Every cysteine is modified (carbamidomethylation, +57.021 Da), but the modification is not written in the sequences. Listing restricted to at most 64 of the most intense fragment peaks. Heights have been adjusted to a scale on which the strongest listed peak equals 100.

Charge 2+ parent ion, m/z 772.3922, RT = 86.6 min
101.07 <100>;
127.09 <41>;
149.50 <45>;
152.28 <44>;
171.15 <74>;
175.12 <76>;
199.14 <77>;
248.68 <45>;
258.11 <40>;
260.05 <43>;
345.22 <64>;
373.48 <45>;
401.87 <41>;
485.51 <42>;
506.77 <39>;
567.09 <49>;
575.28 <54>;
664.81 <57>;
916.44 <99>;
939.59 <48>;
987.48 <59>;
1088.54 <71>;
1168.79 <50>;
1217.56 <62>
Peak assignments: Q immonium at 101.07 | y8 at 916.44 | b2 at 199.14 | y1 at 175.12 | a2 at 171.15 | y10 at 1088.54 | y3 at 345.22 | y11 at 1217.56 | y9 at 987.48 | y12-NH3 2+ at 664.81 | y5 at 575.28 | int(QE) at 258.11
Possible identities: {"VVQETANNIDDAVR": "99%"}
Theoretical neutral mass: 1542.7638 Da | Error: +3.9 ppm | Share of listed intensity explained: 61% | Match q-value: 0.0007 | Source protein: non-specific serine/threonine protein kinase (PHOTB1, Q6BCT8) | Position in protein: 730-743 | Taxon: Physcomitrium patens | Neutral mass: 1542.770 Da | Stretches of unproven order: N7-I9, A12-V13

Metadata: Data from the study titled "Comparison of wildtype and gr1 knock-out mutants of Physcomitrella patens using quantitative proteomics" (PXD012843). The origin of the sample is Physcomitrium patens. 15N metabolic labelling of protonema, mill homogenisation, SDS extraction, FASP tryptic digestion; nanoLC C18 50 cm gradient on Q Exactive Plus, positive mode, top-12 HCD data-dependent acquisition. Protein cleavage by trypsin. The fragmentation method was HCD.